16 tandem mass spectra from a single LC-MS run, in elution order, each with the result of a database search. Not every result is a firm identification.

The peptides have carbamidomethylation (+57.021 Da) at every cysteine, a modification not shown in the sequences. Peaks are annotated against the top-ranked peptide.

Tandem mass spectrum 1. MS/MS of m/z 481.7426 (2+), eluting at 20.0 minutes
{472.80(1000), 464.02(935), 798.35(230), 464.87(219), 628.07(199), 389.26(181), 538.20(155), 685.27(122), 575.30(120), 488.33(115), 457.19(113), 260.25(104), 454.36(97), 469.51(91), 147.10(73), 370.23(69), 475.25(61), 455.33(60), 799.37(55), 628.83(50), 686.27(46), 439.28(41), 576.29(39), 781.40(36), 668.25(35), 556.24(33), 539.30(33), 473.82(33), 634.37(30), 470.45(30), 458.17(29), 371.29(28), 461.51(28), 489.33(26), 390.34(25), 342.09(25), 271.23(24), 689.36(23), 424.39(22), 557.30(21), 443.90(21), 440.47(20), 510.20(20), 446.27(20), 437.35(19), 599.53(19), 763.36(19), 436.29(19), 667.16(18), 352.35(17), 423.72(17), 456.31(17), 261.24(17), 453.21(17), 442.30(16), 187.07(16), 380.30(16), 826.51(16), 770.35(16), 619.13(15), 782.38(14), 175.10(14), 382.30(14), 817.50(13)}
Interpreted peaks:
147.10	y1 +K
260.25	y2 +I
389.26	y3 +E
488.33	y4 +V
575.30	y5 +S
689.36	y6 +N
475.25	b5
370.23	b4-H2O
457.19	b5-H2O
556.24	b6-H2O
685.27	b7-H2O
798.35	b8-H2O
472.80	parent-H2O++
390.34	y3 isotope
489.33	y4 isotope
576.29	y5 isotope
Peptide call: EGSNSVEIK
Assignment confidence: secure, 99%
Competing matches: none
Chemical formula: C39H67N11O17 | Bond coverage: 6 of 8 | Observed mass: 961.471 Da | Order taken from the database: E1-S3

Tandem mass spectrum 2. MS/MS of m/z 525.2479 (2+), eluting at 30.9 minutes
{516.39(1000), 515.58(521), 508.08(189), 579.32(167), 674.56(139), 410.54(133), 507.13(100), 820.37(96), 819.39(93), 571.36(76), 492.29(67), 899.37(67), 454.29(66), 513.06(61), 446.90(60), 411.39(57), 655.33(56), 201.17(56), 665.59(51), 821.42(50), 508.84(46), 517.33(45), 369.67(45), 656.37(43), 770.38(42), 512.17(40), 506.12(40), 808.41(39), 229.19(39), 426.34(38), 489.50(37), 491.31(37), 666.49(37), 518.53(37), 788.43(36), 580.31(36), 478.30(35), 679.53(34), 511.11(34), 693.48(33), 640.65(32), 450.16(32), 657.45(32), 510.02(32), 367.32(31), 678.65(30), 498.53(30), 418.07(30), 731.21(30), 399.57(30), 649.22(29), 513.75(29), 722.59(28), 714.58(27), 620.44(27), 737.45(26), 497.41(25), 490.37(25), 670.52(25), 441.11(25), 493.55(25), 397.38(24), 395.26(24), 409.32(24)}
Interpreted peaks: no assignments
Peptide call: unidentified
Observed mass: 1048.481 Da

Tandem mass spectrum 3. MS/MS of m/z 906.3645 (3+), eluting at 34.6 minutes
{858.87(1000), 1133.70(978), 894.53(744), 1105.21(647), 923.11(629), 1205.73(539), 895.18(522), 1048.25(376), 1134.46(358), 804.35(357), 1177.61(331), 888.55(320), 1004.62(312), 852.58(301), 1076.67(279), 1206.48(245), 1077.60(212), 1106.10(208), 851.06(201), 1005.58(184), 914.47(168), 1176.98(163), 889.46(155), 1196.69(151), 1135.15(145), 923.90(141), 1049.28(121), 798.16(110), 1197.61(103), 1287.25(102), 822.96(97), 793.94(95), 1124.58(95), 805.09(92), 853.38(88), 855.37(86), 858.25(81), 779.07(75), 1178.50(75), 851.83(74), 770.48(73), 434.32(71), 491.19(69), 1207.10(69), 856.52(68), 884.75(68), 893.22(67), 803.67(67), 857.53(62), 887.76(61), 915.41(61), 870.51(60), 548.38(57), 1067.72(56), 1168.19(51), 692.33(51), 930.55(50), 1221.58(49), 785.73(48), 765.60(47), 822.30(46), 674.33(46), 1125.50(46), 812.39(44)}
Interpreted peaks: no assignments
Peptide call: none found
Observed mass: 2716.072 Da

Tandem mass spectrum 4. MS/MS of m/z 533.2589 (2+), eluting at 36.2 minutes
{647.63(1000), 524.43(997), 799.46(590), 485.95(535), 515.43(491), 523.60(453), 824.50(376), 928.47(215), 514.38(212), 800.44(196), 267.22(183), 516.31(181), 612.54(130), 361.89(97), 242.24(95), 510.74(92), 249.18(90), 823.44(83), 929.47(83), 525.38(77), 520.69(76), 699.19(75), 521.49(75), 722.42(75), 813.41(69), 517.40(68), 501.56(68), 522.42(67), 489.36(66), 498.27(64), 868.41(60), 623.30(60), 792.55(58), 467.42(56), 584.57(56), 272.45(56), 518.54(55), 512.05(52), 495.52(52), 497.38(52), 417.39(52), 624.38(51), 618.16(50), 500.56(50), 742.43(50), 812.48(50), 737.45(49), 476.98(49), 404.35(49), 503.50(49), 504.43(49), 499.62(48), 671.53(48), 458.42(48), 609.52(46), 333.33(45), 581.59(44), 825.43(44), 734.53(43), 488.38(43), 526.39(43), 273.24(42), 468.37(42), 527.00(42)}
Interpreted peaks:
671.53	y5
742.43	y6 +A
799.46	y7 +G
928.47	y8 +E
267.22	b2 +HE
249.18	b2-H2O
524.43	parent-H2O++
800.44	y7 isotope
929.47	y8 isotope
Peptide call: HEGASVFYR
Assignment confidence: probable, 90%
Competing matches: none
Chemical formula: C48H68N14O14 | Bond coverage: 4 of 8 | Observed mass: 1064.503 Da | Order taken from the database: S5-R9

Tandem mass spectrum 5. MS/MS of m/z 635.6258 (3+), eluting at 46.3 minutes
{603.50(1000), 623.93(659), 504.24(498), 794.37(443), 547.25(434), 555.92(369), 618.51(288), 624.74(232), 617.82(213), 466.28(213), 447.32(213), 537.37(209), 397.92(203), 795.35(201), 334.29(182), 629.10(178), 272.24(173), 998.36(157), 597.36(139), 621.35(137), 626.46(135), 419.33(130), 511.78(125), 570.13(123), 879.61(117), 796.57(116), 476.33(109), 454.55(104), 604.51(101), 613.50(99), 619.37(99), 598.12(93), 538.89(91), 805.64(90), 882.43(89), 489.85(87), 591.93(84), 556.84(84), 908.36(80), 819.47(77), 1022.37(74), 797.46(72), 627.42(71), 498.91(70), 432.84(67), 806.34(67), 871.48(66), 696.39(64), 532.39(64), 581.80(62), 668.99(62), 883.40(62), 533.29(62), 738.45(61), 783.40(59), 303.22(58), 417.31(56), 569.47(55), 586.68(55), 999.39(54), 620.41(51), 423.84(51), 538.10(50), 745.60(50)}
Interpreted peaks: no assignments
Peptide call: unidentified
Observed mass: 1903.856 Da

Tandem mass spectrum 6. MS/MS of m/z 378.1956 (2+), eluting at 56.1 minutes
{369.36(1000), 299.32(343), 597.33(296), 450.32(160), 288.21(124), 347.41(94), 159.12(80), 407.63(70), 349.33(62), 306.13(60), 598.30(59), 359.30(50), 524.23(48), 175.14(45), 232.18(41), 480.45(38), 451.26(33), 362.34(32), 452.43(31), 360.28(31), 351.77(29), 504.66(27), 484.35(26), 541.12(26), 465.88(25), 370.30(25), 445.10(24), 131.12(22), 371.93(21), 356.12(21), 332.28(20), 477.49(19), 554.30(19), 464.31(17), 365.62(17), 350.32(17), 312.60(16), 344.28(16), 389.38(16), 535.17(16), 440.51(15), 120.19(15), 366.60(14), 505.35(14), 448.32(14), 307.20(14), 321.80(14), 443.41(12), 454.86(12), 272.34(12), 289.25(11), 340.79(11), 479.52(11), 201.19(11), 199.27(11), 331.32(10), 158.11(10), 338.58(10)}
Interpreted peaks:
175.14	y1 +R
232.18	y2 +G
450.32	y4 +AF
597.33	y5 +F
299.32	y5++
159.12	b2 +GT
306.13	b3 +F
524.23	b5 +AF
288.21	b3-H2O
131.12	a2
369.36	parent-H2O++
451.26	y4 isotope
598.30	y5 isotope
Peptide call: GTFAFGR
Assignment confidence: favoured, 70%
Competing matches: none
Observed mass: 754.377 Da

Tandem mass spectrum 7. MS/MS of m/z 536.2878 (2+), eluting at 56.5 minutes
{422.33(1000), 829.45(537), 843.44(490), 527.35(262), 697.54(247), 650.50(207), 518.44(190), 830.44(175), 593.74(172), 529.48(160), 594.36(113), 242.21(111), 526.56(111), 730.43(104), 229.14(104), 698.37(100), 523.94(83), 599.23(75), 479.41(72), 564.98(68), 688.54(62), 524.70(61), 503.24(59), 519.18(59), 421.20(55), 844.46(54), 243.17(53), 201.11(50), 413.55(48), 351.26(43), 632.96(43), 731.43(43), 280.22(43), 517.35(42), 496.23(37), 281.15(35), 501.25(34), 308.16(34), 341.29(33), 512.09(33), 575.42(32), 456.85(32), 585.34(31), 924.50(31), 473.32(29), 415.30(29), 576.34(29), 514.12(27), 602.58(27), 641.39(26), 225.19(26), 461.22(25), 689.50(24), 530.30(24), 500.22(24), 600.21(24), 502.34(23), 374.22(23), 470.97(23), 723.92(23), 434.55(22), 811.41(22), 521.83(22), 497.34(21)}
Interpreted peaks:
374.22	y3 +LNK
461.22	y4 +S
843.44	y8
422.33	y8++
229.14	b2 +VE
496.23	b5 +PGL
811.41	b8 +DSL
308.16	b3-H2O
201.11	a2
527.35	parent-H2O++
844.46	y8 isotope
Peptide call: VEPGLDSLNK
Assignment confidence: probable, 90%
Competing matches: none
Chemical formula: C46H78N12O17 | Bond coverage: 5 of 9 | Observed mass: 1070.561 Da | Order taken from the database: V1-E2, P3-L5, N9-K10

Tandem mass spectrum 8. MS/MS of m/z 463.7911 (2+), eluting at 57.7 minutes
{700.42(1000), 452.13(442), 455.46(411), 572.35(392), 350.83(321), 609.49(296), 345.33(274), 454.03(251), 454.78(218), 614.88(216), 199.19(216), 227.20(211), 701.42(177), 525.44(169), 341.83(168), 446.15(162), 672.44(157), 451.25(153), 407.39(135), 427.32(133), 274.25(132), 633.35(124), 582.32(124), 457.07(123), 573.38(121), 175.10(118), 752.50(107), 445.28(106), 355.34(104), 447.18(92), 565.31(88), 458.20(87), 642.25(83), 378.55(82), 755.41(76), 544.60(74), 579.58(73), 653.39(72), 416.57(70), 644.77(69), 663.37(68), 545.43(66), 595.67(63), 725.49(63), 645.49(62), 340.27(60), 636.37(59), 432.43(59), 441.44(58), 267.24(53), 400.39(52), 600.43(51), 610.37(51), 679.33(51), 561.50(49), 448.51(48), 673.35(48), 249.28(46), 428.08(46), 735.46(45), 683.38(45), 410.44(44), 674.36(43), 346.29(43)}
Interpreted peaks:
175.10	y1 +R
274.25	y2 +V
345.33	y3 +A
572.35	y5 +NL
700.42	y6 +Q
350.83	y6++
407.39	y7++ +L
227.20	b2 +LL
355.34	b3 +Q
582.32	b5 +NL
653.39	b6 +A
752.50	b7 +V
683.38	y6-NH3
451.25	b4-H2O
565.31	b5-NH3
636.37	b6-NH3
735.46	b7-NH3
199.19	a2
573.38	y5 isotope
701.42	y6 isotope
Peptide call: LLQNLAVR
Assignment confidence: secure, 98%
Competing matches: none
Chemical formula: C41H75N13O11 | Bond coverage: 6 of 7 | Observed mass: 925.568 Da | Order taken from the database: N4-L5

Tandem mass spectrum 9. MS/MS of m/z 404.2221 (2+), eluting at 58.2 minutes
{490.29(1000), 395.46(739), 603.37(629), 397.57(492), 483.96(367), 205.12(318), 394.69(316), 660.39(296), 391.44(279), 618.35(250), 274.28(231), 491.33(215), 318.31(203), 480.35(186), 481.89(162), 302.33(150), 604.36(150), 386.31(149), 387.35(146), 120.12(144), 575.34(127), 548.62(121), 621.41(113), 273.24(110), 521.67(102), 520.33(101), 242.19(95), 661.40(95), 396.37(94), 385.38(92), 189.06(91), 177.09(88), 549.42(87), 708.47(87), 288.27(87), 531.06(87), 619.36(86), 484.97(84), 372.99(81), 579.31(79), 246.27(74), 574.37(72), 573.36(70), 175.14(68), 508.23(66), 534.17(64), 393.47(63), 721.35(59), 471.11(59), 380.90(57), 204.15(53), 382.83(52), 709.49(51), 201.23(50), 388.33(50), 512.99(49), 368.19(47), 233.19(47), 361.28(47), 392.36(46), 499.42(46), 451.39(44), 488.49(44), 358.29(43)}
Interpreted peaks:
175.14	y1 +R
274.28	y2 +V
490.29	y4 +SE
603.37	y5 +L
302.33	y5++
660.39	y6 +G
205.12	b2 +FG
318.31	b3 +L
534.17	b5 +SE
177.09	a2
395.46	parent-H2O++
491.33	y4 isotope
604.36	y5 isotope
661.40	y6 isotope
Peptide call: FGLSEVR
Assignment confidence: favoured, 75%
Competing matches: none
Observed mass: 806.430 Da

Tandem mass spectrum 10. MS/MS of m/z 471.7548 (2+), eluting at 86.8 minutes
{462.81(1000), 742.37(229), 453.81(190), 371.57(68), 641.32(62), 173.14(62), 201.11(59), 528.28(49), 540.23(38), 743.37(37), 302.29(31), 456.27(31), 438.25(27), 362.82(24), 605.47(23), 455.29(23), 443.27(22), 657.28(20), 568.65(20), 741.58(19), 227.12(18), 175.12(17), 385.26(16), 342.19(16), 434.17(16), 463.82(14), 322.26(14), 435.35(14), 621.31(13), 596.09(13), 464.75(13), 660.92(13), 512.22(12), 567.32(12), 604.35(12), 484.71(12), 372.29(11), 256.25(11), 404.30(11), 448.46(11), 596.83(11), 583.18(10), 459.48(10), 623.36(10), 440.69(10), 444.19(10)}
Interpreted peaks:
540.23	y4
641.32	y5 +T
742.37	y6 +T
201.11	b2 +SL
302.29	b3 +T
362.82	y6-H2O++
456.27	b5-H2O
173.14	a2
462.81	parent-H2O++
743.37	y6 isotope
Peptide call: SLTTAFFR
Assignment confidence: favoured, 75%
Competing matches: none
Observed mass: 941.495 Da

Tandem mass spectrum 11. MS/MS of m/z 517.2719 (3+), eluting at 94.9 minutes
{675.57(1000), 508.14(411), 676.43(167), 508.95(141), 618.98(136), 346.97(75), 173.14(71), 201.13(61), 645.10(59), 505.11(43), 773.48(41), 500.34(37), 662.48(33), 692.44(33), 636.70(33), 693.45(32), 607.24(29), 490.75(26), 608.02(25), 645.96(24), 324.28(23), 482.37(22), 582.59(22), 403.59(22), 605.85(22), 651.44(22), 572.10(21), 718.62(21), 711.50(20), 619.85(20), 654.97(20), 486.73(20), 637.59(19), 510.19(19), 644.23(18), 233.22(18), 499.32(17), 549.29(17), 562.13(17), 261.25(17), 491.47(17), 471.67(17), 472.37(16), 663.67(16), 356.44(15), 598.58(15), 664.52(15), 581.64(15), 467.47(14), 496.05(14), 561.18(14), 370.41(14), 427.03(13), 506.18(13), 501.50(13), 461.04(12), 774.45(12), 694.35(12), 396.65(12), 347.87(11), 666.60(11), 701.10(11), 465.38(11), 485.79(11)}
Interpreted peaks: no assignments
Peptide call: not identified
Observed mass: 1548.794 Da

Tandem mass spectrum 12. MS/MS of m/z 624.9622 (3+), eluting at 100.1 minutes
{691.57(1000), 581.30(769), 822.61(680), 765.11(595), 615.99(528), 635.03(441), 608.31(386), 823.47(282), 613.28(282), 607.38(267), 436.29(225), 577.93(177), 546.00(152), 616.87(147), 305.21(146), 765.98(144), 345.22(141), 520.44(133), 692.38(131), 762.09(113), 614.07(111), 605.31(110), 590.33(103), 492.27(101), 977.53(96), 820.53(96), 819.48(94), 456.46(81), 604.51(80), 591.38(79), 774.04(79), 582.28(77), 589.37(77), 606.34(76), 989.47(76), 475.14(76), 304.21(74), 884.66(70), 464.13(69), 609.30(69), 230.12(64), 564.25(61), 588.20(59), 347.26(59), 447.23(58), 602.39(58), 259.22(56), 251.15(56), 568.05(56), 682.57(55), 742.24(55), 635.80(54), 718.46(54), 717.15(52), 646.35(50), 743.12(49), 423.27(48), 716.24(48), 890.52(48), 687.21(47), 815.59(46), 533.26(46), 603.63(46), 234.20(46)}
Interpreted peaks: no assignments
Peptide call: no reliable match
Observed mass: 1871.865 Da

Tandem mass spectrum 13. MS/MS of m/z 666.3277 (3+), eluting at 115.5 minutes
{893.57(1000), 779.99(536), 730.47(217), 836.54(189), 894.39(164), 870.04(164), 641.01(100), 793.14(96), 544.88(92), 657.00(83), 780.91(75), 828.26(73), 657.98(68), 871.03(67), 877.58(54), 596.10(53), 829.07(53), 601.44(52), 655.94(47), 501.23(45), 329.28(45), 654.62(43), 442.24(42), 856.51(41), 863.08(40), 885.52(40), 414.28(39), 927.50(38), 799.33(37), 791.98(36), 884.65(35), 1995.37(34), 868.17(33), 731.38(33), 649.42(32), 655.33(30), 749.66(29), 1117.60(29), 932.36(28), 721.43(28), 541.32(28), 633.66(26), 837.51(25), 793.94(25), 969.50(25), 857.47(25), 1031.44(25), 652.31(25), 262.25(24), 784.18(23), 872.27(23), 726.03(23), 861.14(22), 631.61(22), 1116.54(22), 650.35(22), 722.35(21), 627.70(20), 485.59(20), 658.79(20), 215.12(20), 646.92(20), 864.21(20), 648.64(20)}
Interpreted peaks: no assignments
Peptide call: unidentified
Observed mass: 1995.961 Da

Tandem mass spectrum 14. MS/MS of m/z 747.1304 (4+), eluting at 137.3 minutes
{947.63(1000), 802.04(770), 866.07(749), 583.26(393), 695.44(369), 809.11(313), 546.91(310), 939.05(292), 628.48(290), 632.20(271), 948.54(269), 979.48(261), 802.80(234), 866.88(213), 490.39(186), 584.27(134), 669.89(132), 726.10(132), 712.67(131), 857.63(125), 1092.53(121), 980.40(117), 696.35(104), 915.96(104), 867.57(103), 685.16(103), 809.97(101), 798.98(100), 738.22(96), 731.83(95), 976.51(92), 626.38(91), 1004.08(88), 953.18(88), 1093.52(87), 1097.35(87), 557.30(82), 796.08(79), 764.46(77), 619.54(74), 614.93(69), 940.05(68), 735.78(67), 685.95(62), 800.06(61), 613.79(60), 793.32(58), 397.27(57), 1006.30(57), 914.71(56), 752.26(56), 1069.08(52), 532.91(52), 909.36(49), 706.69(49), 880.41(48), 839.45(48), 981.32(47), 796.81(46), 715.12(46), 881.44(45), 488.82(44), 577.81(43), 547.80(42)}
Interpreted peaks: no assignments
Peptide call: not identified
Observed mass: 2984.492 Da

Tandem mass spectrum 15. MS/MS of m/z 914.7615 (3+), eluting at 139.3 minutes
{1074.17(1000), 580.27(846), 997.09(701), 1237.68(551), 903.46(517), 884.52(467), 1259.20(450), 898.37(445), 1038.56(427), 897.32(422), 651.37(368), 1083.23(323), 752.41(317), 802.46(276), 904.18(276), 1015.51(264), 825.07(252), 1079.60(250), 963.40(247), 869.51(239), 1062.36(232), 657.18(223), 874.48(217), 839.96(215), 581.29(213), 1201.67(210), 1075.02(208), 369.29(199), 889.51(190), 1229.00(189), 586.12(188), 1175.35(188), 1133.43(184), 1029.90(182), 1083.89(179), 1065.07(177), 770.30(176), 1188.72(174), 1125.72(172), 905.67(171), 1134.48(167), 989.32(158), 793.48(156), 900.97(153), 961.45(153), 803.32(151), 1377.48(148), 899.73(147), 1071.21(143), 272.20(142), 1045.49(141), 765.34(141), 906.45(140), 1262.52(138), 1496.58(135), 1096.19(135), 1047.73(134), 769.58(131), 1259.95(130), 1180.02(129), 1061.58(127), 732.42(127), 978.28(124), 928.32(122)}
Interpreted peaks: no assignments
Peptide call: no confident match
Observed mass: 2741.263 Da

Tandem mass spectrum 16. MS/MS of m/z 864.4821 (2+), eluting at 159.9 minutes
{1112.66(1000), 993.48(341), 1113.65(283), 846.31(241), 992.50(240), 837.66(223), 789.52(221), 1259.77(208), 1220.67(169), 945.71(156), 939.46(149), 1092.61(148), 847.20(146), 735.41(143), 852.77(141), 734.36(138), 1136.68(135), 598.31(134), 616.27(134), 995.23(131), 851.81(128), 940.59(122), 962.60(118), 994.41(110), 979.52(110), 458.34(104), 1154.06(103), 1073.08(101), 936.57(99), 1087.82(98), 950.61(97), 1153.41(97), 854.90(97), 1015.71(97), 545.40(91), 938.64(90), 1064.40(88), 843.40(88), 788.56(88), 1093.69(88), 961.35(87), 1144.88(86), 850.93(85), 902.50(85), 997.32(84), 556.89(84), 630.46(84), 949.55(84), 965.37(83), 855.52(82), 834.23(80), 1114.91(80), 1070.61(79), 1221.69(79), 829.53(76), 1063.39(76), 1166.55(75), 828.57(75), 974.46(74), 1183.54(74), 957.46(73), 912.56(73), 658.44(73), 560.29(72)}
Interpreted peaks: no assignments
Peptide call: no confident match
Observed mass: 1726.950 Da

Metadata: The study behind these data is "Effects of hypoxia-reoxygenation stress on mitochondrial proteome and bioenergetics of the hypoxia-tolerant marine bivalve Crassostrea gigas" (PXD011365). The sample material stems from Magallana gigas. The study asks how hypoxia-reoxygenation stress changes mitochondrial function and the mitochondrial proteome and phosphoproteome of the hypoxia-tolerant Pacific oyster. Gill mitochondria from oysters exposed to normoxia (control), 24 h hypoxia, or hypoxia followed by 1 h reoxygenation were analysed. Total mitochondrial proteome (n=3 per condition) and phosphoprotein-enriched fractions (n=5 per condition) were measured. Recorded for this sample: material: gill mitochondria; extract: phosphoprotein-enriched mitochondrial proteins. Cleaved with trypsin. The method of fragmentation was CID. MS2 resolution: low (0.5 m/z tolerance).